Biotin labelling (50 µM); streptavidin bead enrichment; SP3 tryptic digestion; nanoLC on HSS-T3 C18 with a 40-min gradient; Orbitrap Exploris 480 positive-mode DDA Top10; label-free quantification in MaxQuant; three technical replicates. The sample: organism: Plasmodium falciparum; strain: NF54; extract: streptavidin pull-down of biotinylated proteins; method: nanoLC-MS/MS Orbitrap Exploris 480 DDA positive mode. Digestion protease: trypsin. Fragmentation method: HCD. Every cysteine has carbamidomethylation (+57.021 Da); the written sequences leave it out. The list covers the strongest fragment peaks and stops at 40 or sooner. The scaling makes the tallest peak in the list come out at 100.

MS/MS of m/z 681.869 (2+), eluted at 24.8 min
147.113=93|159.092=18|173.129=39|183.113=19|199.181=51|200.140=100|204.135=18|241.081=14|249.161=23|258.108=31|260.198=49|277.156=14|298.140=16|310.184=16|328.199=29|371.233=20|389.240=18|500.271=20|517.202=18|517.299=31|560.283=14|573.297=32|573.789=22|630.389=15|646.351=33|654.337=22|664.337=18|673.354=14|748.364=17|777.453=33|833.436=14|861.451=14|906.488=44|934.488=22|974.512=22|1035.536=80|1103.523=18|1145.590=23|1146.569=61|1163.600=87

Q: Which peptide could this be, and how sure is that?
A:
1) AKQEEFLQEIK | 99%

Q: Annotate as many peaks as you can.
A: y1 +K 147.113, y2 +I 260.198, y3 +E 389.240, y4 +Q 517.299, y5 +L 630.389, y6 +F 777.453, y7 +E 906.488, y8 +E 1035.536, y9 +Q 1163.600, y10(2+) +K 646.351, b2 +AK 200.140, b3 +Q 328.199, y3-H2O 371.233, y4-NH3 500.271, y9-H2O 1145.590, y9-NH3 1146.569, y9-H2O(2+) 573.297, y9-NH3(2+) 573.789, b2-NH3 183.113, b3-H2O 310.184, p-NH3(2+) 673.354, int(QE) 258.108

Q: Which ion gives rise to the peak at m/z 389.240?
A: m/z 389.240, ion y3, the last 3 residues (EIK), charge 1+.

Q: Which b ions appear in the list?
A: b2 and b3.

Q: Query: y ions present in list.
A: y1, y2, y3, y4, y5, y6, y7, y8, y9 and y10.

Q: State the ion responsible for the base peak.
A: m/z 200.140 is identified as b2, representing the first 2 residues (AK), charge 1+.